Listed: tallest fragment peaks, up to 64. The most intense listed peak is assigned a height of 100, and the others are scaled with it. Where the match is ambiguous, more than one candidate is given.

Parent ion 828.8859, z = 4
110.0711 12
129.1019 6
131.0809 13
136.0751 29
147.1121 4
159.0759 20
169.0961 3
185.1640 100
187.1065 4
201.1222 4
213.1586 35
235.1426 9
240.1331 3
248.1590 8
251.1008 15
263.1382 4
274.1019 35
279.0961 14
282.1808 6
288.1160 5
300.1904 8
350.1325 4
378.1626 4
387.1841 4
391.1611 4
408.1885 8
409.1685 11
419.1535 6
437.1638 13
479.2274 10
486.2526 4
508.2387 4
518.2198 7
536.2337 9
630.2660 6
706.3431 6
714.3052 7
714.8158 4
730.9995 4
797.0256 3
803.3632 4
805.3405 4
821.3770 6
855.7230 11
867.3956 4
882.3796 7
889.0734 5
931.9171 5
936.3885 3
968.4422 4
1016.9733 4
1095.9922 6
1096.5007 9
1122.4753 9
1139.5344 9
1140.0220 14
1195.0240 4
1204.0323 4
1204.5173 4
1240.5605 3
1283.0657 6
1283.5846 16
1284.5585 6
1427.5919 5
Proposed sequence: VISADYVSAESGTGIVHQAPAHGEDDNIAC[+57.0215]TK - 99%
Modified residues: carbamidomethylation on C30
Formula: C139H218N40O52S
Monoisotopic mass: 3311.5364 Da
Precursor mass error: -6.6 ppm
Share of listed intensity explained: 83%
Backbone bonds with an ion: 20 of 31
Precursor neutral mass: 3311.514 Da
Assigned peaks:
- 110.07: imm(H)
- 129.10: y1-H2O+
- 131.08: int. SA-CO
- 136.08: imm(Y)
- 147.11: y1+
- 159.08: int. SA
- 169.10: int. AP
- 185.16: a2+
- 187.11: int. VS
- 201.12: int. IS
- 213.16: b2+
- 235.14: int. YV-CO
- 240.13: int. APA
- 248.16: y2+
- 251.10: int. DY-CO
- 263.14: int. YV
- 274.10: int. SAD
- 279.10: int. DY
- 282.18: b3-H2O+
- 288.12: int. SAE
- 300.19: b3+
- 350.13: int. ADY
- 378.16: int. DYV
- 387.18: int. ISAD
- 391.16: y3-NH3+
- 408.19: y3+
- 437.16: int. SADY
- 479.23: y4+
- 486.25: b5+
- 630.27: y11++
- 706.34: y6+
- 714.31: y13++
- 731.00: y21+++
- 803.36: y7-H2O+
- 805.34: y15-NH3++
- 821.38: y7+
- 855.72: y25+++
- 882.38: y16++
- 931.92: y17++
- 936.39: y8+
- 1016.97: y19++
- 1095.99: y21++
- 1096.50: y21++ isotope
- 1122.48: y10+
- 1139.53: y22++
- 1195.02: y23-H2O++
- 1204.03: y23++
- 1283.07: y25++
- 1427.59: y13+

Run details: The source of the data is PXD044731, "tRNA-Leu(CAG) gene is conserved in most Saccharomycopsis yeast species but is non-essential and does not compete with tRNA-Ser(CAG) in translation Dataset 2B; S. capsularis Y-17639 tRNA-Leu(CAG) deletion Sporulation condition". The sample was taken from Saccharomycopsis capsularis. Sample conditions: strain: NRRL Y-17639; genotype: tRNA-Leu(CAG) deletion; material: cells; treatment: sporulation condition; medium: YM agar; time: 24 days at 25 °C. The protease used was trypsin. Peptides were fragmented with HCD and the spectra were recorded on Q Exactive.